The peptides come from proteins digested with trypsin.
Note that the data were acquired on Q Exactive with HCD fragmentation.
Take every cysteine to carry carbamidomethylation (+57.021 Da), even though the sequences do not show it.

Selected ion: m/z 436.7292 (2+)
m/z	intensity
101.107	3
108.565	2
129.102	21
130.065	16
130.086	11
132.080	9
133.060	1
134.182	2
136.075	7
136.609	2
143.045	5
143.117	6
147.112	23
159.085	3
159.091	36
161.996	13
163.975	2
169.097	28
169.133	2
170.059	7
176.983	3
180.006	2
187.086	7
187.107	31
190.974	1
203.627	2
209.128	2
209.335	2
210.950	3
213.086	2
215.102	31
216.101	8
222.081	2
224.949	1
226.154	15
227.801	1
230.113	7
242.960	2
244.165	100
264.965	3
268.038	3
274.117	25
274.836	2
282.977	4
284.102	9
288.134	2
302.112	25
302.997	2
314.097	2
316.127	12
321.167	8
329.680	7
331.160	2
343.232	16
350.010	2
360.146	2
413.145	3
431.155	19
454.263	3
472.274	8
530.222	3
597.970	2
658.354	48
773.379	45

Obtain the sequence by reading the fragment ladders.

Precursor m/z 436.7292 at 2+ works out to 871.444 Da neutral mass.

y series, C-terminal residue first, counted from water plus a proton (19.018):
y1 147.112: +128.094 = K
y2 244.165: +97.053 = P
y3 343.232: +99.067 = V
y4 472.274: +129.042 = E
y5 658.354: +186.080 = W
y6 773.379: +115.025 = D
End of the y ladder to MH+: 99.07 = V

From a start of one proton (1.007), the b ions read from the N-terminal end:
b2 215.102: +214.095 = possibly D + V (order not shown)
b4 530.222: +315.120 = possibly E + W (order not shown)
Subtract the last b ion from the whole peptide (MH+, less water): 324.22 = an unassigned stretch

The matching peptide is VDWEVPK; 871.444 Da is its calculated mass.

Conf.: high
Assignments: 101.107 (imm. K) | 129.102 (y1-H2O) | 130.086 (y1-NH3) | 147.112 (y1) | 159.091 (imm. W) | 187.107 (a2) | 215.102 (b2) | 226.154 (y2-H2O) | 244.165 (y2) | 274.117 (int. DW-CO) | 288.134 (int. WE-CO) | 302.112 (int. DW) | 316.127 (int. WE) | 321.167 (y5-NH3++) | 329.680 (y5++) | 343.232 (y3) | 413.145 (int. DWE-H2O) | 431.155 (int. DWE) | 454.263 (y4-H2O) | 472.274 (y4) | 530.222 (b4) | 658.354 (y5) | 773.379 (y6)